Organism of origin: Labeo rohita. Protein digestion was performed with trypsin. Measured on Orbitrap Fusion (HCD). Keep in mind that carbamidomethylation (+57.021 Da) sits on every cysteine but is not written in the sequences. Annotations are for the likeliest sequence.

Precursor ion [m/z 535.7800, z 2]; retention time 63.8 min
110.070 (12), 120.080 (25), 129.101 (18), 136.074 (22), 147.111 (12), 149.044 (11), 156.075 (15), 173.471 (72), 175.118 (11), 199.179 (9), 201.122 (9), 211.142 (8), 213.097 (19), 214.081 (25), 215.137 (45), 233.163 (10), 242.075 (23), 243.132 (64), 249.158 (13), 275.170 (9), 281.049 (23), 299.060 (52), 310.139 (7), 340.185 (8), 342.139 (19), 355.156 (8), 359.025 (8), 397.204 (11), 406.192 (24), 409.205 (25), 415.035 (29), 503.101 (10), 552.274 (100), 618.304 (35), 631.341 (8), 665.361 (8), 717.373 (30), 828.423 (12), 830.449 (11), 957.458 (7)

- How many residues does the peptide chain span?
  Peptide length = 9 residues.

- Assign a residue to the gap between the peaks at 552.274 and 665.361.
  The peaks are 113.087 apart, matching leucine or isoleucine (L/I) with residue mass 113.084.

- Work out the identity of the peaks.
  y5 (552.274); b2 (243.132); a2 (215.137); b3 (406.192); imm Y (136.074); y2 (213.097); y3 (342.139); y1 (156.075); y7 (828.423); imm H (110.070); int PLEG (397.204); y6 (665.361); int PLE (340.185); y8 (957.458)

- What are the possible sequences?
  IEYIPLEGH - very strong

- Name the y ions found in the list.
  y1, y2, y3, y5, y6, y7 and y8.

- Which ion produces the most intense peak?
  At m/z 552.274 the ion is y5, which denotes the last 5 residues (PLEGH), charge 1+.